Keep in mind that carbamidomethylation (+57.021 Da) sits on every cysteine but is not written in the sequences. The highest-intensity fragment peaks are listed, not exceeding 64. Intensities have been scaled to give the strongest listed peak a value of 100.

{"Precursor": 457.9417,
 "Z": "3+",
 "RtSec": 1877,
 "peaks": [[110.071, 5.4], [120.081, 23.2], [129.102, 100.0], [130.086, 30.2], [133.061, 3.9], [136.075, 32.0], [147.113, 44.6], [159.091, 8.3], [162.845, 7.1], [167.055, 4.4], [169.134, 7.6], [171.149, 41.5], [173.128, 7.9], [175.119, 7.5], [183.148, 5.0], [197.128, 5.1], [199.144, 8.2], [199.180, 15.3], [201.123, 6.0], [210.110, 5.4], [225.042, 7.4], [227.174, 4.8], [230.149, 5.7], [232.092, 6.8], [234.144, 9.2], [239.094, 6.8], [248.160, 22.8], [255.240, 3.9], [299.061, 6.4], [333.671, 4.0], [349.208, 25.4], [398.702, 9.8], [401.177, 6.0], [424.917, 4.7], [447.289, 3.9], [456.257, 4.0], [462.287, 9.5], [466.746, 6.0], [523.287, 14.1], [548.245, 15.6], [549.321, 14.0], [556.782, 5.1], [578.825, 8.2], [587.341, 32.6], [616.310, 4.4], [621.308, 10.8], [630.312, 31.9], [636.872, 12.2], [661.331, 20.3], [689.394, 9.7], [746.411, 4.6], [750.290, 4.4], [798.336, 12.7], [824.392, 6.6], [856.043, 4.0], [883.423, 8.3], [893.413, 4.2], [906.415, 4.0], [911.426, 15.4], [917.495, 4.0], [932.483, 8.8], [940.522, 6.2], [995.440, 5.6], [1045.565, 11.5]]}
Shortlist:
1. VVKLWRENLSK (firm)
Modifications: none; Elemental formula: C63H106N18O16; Theoretical neutral mass: 1370.8034 Da; Intensity explained: 43%; Bond coverage: 7 of 10; Precursor neutral mass: 1370.803 Da
Marked peaks: 129.10 (y1-H2O); 147.11 (y1); 171.15 (a2); 587.34 (y9^2); 130.09 (y1-NH3); 523.29 (y8^2); 636.87 (y10^2); 1045.57 (y8); 234.14 (y2); 932.48 (y7); 159.09 (W immonium); 578.83 (y9-NH3^2); 199.14 (b2); 466.75 (y7^2); 424.92 (y10^3); 746.41 (y6)

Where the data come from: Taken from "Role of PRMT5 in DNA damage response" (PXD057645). The specimen is from Homo sapiens. Sample details: treatment: untreated. The proteins were cleaved with trypsin. Acquisition: HCD on Orbitrap Exploris 240.